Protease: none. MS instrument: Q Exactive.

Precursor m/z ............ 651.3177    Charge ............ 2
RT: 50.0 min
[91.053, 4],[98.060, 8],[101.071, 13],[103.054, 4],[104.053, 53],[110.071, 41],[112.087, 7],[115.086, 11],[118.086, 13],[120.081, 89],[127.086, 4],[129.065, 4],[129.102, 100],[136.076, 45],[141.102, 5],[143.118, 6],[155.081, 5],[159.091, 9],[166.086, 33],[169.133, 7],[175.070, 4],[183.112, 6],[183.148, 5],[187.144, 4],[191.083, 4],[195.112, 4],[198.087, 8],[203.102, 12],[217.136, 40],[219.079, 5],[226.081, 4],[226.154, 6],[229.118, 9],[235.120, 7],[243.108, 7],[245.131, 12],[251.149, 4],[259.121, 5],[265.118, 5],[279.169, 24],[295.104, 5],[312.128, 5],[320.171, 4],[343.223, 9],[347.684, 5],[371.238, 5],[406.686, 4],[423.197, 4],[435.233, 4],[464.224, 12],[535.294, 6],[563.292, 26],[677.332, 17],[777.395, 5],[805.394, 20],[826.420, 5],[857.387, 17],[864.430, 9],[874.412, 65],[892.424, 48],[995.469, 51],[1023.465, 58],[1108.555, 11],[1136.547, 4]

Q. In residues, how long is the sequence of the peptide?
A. 11 residues in total.

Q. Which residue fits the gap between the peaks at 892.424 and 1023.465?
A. Spacing 131.041 -> methionine (M), residue mass 131.040.

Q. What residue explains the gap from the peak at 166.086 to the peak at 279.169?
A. Taking the difference yields 113.083, in agreement with leucine or isoleucine (L/I), residue mass 113.084.

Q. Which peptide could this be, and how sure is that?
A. RYSGVNQSMLF (confident, 99%)

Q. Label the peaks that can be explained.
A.
- 166.086: y1
- 279.169: y2
- 320.171: b2
- 464.224: b4
- 563.292: b5
- 677.332: b6
- 805.394: b7
- 892.424: b8
- 1023.465: b9
- 1136.547: b10
- 874.412: b8-H2O
- 535.294: a5
- 777.395: a7
- 864.430: a8
- 995.469: a9
- 1108.555: a10
- 191.083: int. SM-CO
- 217.136: int. ML-CO
- 219.079: int. SM
- 243.108: int. NQ
- 245.131: int. ML
- 101.071: Imm-Q
- 104.053: Imm-M
- 112.087: Imm-R-NH3
- 120.081: Imm-F
- 136.076: Imm-Y

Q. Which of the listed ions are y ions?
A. y1 and y2.

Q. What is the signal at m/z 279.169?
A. mz=279.169; ion=y2; description=the last 2 residues (LF), charge 1+

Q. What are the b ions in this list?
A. b2, b4, b5, b6, b7, b8, b9 and b10.